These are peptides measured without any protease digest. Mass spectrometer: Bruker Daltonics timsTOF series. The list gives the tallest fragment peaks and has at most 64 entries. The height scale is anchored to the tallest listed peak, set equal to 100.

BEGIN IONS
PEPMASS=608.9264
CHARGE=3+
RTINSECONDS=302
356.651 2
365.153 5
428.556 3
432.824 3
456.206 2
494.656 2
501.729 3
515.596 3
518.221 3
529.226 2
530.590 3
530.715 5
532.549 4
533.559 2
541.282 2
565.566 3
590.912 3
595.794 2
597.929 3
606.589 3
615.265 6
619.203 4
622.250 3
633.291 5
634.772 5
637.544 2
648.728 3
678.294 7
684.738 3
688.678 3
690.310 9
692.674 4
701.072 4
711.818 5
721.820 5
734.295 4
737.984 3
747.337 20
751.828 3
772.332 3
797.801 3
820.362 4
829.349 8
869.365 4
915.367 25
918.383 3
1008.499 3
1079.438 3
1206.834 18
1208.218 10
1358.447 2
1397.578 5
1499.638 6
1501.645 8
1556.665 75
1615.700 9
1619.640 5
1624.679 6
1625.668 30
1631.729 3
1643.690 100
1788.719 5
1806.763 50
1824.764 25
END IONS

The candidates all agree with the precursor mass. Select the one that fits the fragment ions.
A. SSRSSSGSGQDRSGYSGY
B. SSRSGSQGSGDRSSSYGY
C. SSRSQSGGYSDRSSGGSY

C

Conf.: high, 99%
Assigned peaks: b17 at 1643.690; b16 at 1556.665; b17-H2O at 1625.668; precursor at 1824.764; y9 at 915.367; b8 at 747.337; b7 at 690.310; a17 at 1615.700; b13(2+) at 678.294; b6-H2O at 615.265; b15 at 1499.638; y4-H2O at 365.153; b6 at 633.291; b14(2+) at 721.820; b12(2+) at 634.772; y10-H2O(2+) at 530.715; y17(2+) at 869.365; b5-NH3 at 529.226